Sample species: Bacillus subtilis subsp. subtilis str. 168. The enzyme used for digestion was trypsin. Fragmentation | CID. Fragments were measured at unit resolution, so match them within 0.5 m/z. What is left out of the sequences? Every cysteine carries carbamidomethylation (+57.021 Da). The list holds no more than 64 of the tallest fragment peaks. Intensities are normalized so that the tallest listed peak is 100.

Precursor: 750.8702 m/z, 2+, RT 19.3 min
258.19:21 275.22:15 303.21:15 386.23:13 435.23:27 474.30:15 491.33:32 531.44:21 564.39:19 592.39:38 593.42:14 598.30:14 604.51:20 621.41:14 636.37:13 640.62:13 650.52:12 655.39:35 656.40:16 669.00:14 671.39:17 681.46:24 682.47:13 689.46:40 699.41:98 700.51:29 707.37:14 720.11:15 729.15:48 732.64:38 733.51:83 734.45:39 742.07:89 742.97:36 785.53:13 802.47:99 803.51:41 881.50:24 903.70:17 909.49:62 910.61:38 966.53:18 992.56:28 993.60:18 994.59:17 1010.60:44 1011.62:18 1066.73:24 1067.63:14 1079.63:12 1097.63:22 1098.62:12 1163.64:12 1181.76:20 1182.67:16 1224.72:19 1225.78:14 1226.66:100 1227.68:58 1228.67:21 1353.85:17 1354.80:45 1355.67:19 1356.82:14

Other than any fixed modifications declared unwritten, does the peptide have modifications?
No, none to report.

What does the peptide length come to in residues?
12 residues.

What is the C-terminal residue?
Lysine [K].

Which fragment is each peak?
275.22 (y2 +QK), 491.33 (y4 +SE), 592.39 (y5 +T), 802.47 (y7 +PL), 903.70 (y8 +T), 1066.73 (y9 +Y), 1181.76 (y10 +D), 435.23 (b3 +YRD), 598.30 (b4 +Y), 699.41 (b5 +T), 909.49 (b7 +PL), 1010.60 (b8 +T), 1097.63 (b9 +S), 1226.66 (b10 +E), 1354.80 (b11 +Q), 258.19 (y2-NH3), 474.30 (y4-NH3), 785.53 (y7-NH3), 1163.64 (y10-H2O), 303.21 (b2-NH3), 681.46 (b5-H2O), 992.56 (b8-H2O), 1079.63 (b9-H2O), 671.39 (a5), 881.50 (a7), 742.07 (precursor-H2O++), 593.42 (y5 isotope), 682.47 (b5-H2O isotope), 700.51 (b5 isotope), 803.51 (y7 isotope), 910.61 (b7 isotope), 1011.62 (b8 isotope), 1067.63 (y9 isotope), 1098.62 (b9 isotope), 1182.67 (y10 isotope), 1227.68 (b10 isotope), 1355.67 (b11 isotope)

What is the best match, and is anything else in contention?
YRDYTPLTSEQK - 99%

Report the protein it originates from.
Flagellar hook-associated protein 2 (fliD, P39738), residues 301 to 312.

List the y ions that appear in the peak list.
y2, y4, y5, y7, y8, y9 and y10.

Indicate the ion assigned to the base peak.
The annotation at m/z 1226.66 is b10, which stands for the first 10 residues (YRDYTPLTSE), charge 1+.

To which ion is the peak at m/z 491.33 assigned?
Peak m/z 491.33 -> y4: the last 4 residues (SEQK), charge 1+.